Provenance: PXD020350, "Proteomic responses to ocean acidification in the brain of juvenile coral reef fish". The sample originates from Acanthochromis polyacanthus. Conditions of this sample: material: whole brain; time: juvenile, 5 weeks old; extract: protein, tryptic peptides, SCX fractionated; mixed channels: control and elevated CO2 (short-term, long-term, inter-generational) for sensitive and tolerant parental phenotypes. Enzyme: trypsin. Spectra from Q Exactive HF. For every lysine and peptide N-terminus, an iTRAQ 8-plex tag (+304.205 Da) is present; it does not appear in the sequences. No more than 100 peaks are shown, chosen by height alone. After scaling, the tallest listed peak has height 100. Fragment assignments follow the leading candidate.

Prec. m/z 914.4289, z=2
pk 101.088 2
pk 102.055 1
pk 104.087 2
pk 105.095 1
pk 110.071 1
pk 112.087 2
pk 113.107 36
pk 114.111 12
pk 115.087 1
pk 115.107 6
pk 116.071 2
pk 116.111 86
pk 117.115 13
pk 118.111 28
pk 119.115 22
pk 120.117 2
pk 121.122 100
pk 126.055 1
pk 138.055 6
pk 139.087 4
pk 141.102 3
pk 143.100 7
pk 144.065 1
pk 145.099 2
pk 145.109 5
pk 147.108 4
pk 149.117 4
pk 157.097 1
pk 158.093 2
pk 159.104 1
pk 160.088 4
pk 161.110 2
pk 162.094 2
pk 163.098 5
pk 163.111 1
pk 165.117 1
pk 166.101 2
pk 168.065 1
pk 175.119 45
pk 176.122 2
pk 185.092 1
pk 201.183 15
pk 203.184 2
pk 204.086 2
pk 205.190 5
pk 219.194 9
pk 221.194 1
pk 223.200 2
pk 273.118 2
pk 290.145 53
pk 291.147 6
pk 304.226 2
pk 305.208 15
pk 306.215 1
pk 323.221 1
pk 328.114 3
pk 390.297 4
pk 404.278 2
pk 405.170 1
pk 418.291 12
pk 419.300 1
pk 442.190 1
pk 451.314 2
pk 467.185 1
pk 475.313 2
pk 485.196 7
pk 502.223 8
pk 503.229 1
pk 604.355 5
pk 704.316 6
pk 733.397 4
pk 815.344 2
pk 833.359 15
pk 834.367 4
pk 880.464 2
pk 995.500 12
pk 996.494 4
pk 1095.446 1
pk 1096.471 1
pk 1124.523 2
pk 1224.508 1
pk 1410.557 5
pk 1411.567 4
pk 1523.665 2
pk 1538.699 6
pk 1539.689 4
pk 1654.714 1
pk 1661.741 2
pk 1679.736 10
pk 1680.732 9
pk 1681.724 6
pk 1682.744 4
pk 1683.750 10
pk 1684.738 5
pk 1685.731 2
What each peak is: 175.119 y1 +R | 290.145 y2 +D | 405.170 y3 +D | 502.223 y4 +P | 704.316 y6 +TT | 833.359 y7 +E | 1095.446 y9 +FD | 1224.508 y10 +E | 1410.557 y12 +GE | 418.291 b1 +L | 475.313 b2 +G | 604.355 b3 +E | 733.397 b4 +E | 880.464 b5 +F | 995.500 b6 +D | 1124.523 b7 +E | 1538.699 b11 | 158.093 y1-NH3 | 273.118 y2-NH3 | 485.196 y4-NH3 | 815.344 y7-H2O | 390.297 a1 | 328.114 internal-PDD | 102.055 immonium E | 112.087 immonium R-NH3 | 305.208 tag ion | 113.107 reporter | 114.111 reporter | 115.107 reporter | 116.111 reporter | 117.115 reporter | 118.111 reporter | 119.115 reporter | 120.117 reporter | 121.122 reporter | 176.122 y1 iso1 | 291.147 y2 iso1 | 503.229 y4 iso1 | 834.367 y7 iso1 | 996.494 b6 iso1 | 1411.567 y12 iso1
Candidates, best first:
  LGEEFDETTPDDR (99%)
Molecular formula: C70[13C]7H118N19[15N]O31
Monoisotopic mass: 1826.8477 Da
Error: -2.4 ppm
Explained intensity: 76%
Order not shown by the fragments: none